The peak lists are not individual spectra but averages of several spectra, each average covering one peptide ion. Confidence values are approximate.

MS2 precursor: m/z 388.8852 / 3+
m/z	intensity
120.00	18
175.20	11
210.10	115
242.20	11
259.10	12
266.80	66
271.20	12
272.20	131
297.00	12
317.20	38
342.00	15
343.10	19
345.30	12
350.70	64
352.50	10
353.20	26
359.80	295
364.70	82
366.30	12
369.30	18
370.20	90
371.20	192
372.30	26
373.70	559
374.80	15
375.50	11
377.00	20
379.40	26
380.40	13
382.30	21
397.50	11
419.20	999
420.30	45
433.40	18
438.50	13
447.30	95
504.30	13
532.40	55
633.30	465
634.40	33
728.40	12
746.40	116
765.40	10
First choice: KLFDEIFPR (almost certain)
Modified residues: none
Molecular formula: C56H85N13O14
Theoretical neutral mass: 1163.6339 Da
Share of listed intensity explained: 78%
Bonds covered: 4 of 8
Organism: Schizosaccharomyces pombe
Assigned peaks: y3^2+ (210.10), y4^2+ (266.80), y2 (272.20), b5^2+ (317.20), b6-18^2+ (364.70), b3-18 (371.20), b6^2+ (373.70), y3 (419.20), y3 isotope (420.30), b7^2+ (447.30), b4 (504.30), y4 (532.40), b5 (633.30), b5 isotope (634.40), b6 (746.40)

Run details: Source organism: Schizosaccharomyces pombe. Fragmentation technique: CID. Expect fragment mass errors of up to 0.5 m/z.